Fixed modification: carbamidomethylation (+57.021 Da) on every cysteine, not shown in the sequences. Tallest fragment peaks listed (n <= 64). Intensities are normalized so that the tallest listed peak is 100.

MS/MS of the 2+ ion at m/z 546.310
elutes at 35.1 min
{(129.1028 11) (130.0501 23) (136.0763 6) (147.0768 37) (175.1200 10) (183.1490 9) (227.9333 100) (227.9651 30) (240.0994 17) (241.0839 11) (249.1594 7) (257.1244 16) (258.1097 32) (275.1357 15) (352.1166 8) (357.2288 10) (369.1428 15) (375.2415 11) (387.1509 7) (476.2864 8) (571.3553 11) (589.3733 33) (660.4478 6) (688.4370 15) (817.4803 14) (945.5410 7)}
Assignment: KFVTLVEQQ
Match confidence: 0.99
Elemental formula: C50H82N12O15
Monoisotopic mass: 1090.6023 Da
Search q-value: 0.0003
Protein match: Epoxide hydrolase (Ephx1, A0AAX6S129)
Position in protein: 456-464
Measured neutral mass: 1090.605 Da
Stretches of unproven order: K1-V3
Fragment matches:
| m/z | ion |
|---|---|
| 147.0768 | y1 |
| 275.1357 | y2 |
| 375.2415 | b3 |
| 476.2864 | b4 |
| 589.3733 | b5 |
| 688.4370 | b6 |
| 817.4803 | b7 |
| 945.5410 | b8 |
| 130.0501 | y1-NH3 |
| 257.1244 | y2-H2O |
| 258.1097 | y2-NH3 |
| 387.1509 | y3-NH3 |
| 357.2288 | b3-H2O |
| 571.3553 | b5-H2O |
| 660.4478 | a6 |

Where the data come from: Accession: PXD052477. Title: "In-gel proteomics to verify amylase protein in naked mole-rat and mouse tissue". Species listed for the study: Mus musculus and Heterocephalus glaber. Recorded for this sample: extract: in-gel tryptic digest. Proteolysis was carried out with trypsin. Instrument: Orbitrap Exploris 480; fragmentation: HCD.